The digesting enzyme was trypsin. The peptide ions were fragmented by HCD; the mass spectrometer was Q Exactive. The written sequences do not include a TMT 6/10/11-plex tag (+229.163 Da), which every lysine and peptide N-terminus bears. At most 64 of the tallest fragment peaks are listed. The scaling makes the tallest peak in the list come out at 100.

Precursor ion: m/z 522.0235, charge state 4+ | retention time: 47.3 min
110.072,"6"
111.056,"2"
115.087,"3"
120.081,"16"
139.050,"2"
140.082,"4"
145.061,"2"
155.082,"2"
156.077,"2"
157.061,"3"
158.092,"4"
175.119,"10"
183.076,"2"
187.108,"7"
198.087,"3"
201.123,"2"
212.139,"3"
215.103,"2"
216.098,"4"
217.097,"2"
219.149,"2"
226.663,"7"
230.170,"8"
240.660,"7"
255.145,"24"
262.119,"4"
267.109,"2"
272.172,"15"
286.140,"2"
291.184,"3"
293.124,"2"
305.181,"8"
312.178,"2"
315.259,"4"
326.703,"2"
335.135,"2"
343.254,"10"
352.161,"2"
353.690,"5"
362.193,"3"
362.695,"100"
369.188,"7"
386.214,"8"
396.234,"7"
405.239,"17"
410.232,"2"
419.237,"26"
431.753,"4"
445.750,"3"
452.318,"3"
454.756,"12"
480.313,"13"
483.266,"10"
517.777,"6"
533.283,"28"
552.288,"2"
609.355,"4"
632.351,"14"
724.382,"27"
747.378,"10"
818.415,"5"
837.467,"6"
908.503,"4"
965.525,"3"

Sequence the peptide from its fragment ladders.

Precursor neutral mass is 2084.065 Da (m/z 522.0235, charge state 4+).

Beginning at water plus a proton (19.018), read the y ions from the C-terminus:
y1 175.119: +156.101 = R
y2 272.172: +97.053 = P
y3 386.214: +114.042 = N
y4 533.283: +147.069 = F
y5 632.351: +99.068 = V
y6 747.378: +115.027 = D
y7 818.415: +71.037 = A
Gap between the last y ion and the whole peptide (MH+): 1266.66 = an unassigned stretch

b ions read from the N-terminal end; the starting point is a proton (1.007):
b1 343.254: +342.247 = L/I with the terminal +229.16
b2 480.313: +137.059 = H
b3 609.355: +129.042 = E
b4 724.382: +115.027 = D
b5 837.467: +113.085 = L/I
b6 908.503: +71.036 = A
b7 965.525: +57.022 = G

Joining the ladders at b 965.525 and y 818.415: 302.14 = an unassigned stretch

Result: LHEDLAG<302.14>ADVFNPR, incomplete where a mass is shown. Leu and Ile weigh the same, so both are written L.

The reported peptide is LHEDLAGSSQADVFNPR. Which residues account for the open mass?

- SSQ: calculated 302.123, observed 302.14
Calculated mass 2084.049 Da; observed 2084.065 Da.

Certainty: 0.90
Assignments:
m/z 175.119: y1
m/z 272.172: y2
m/z 386.214: y3
m/z 533.283: y4
m/z 632.351: y5
m/z 747.378: y6
m/z 818.415: y7
m/z 343.254: b1
m/z 480.313: b2
m/z 240.660: b2²⁺
m/z 609.355: b3
m/z 305.181: b3²⁺
m/z 724.382: b4
m/z 362.695: b4²⁺
m/z 837.467: b5
m/z 419.237: b5²⁺
m/z 908.503: b6
m/z 454.756: b6²⁺
m/z 965.525: b7
m/z 483.266: b7²⁺
m/z 158.092: y1-NH3
m/z 255.145: y2-NH3
m/z 369.188: y3-NH3
m/z 353.690: b4-H2O²⁺
m/z 410.232: b5-H2O²⁺
m/z 445.750: b6-H2O²⁺
m/z 517.777: b8-H2O²⁺
m/z 315.259: a1
m/z 452.318: a2
m/z 145.061: int. GS
m/z 187.108: int. DV-CO
m/z 198.087: int. SQ-H2O
m/z 215.103: int. DV
m/z 216.098: int. SQ
m/z 262.119: int. FN
m/z 267.109: int. HE
m/z 286.140: int. ADV
m/z 110.072: immonium H
m/z 120.081: immonium F
m/z 230.170: whole tag